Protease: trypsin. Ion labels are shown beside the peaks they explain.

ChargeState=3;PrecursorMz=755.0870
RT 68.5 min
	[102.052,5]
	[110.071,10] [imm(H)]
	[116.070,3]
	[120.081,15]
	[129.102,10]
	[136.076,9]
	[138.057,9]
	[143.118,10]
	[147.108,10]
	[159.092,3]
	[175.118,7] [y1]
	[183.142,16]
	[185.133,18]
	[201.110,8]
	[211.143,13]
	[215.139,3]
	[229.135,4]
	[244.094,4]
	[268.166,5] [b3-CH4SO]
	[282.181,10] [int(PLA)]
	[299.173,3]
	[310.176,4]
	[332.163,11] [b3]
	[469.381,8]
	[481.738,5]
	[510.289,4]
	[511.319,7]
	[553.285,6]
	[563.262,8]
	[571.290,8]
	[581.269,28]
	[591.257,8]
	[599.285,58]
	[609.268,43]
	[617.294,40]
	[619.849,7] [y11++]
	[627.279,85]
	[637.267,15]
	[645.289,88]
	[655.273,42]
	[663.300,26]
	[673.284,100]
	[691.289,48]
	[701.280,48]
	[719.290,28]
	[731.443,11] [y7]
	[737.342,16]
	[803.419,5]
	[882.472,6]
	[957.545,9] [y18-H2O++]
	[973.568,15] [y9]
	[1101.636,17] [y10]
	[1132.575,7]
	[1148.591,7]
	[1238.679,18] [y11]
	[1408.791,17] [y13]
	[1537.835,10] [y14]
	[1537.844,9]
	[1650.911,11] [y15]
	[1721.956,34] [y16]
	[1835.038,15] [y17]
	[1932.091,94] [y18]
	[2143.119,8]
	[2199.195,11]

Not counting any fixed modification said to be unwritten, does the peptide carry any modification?
Yes (oxidation on M3).

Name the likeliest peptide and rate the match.
IAM(ox)PLAIEGLHQIEGSLSVLR (confidence 0.99)